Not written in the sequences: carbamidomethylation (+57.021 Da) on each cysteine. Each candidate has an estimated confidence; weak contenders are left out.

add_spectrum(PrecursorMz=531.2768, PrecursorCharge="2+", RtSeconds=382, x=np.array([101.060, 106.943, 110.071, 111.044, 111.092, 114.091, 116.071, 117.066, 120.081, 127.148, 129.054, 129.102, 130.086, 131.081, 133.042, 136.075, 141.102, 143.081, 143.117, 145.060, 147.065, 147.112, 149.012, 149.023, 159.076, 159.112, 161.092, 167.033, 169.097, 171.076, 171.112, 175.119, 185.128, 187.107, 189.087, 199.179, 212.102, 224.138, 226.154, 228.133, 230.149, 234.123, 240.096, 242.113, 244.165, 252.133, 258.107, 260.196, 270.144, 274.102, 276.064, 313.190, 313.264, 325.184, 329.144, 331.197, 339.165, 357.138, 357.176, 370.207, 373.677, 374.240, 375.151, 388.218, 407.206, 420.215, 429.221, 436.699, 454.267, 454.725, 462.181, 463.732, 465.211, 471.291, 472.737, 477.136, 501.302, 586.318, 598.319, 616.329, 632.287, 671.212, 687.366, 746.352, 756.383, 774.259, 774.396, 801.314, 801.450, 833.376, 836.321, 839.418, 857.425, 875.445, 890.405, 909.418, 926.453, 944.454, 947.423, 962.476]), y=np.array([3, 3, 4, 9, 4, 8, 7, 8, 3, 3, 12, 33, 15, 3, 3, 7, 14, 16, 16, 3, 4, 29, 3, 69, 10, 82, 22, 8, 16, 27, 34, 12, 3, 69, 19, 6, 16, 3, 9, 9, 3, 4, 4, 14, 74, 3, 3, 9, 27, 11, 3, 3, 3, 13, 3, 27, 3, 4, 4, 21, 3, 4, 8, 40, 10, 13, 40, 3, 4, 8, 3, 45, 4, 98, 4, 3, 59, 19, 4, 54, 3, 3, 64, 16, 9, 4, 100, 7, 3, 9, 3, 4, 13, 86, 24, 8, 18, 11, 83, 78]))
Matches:
1. VSTSADIGSPK | very strong
Elemental formula: C44H76N12O18
Protein match: Wntless-like transmembrane domain-containing protein (DDB_G0293444, Q54BT0)
Precursor neutral mass: 1060.539 Da
Residues the ladder does not order: none
Peaks accounted for:
m/z 147.112: y1
m/z 244.165: y2
m/z 331.197: y3
m/z 388.218: y4
m/z 501.302: y5
m/z 616.329: y6
m/z 687.366: y7
m/z 774.396: y8
m/z 875.445: y9
m/z 962.476: y10
m/z 187.107: b2
m/z 129.102: y1-H2O
m/z 130.086: y1-NH3
m/z 226.154: y2-H2O
m/z 313.190: y3-H2O
m/z 370.207: y4-H2O
m/z 598.319: y6-H2O
m/z 756.383: y8-H2O
m/z 429.221: y9-H2O^2
m/z 472.737: y10-H2O^2
m/z 169.097: b2-H2O
m/z 270.144: b3-H2O
m/z 357.176: b4-H2O
m/z 159.112: a2
m/z 117.066: int(GS-CO)
m/z 131.081: int(SA-CO)
m/z 145.060: int(GS)
m/z 159.076: int(SA)
m/z 161.092: int(ST-CO)
m/z 171.076: int(ST-H2O)
m/z 189.087: int(ST)
m/z 242.113: int(GSP)
m/z 274.102: int(SAD)
m/z 375.151: int(TSAD)
Further peaks fit a co-eluting peptide: IGGSCDPNIK, charge 2, m/z 530.76; its peaks: b2 171.112, b3 228.133, y2 260.196, y3 374.240, y4 471.291, y5 586.318, y6 746.352, b8 801.314, y7 833.376, y8 890.405, y9 947.423

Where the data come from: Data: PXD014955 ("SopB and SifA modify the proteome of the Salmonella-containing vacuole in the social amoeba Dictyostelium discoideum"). The study covers Dictyostelium discoideum and Salmonella enterica subsp. enterica serovar Typhimurium str. 14028S. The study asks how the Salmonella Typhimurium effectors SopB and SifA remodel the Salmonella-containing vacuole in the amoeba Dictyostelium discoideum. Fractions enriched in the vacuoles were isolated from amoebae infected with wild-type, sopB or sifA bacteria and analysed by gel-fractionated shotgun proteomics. Conditions of this sample: fraction: gel slice 1. The proteins were cleaved with trypsin. The mass spectrometer used was Q Exactive, with HCD as the fragmentation method.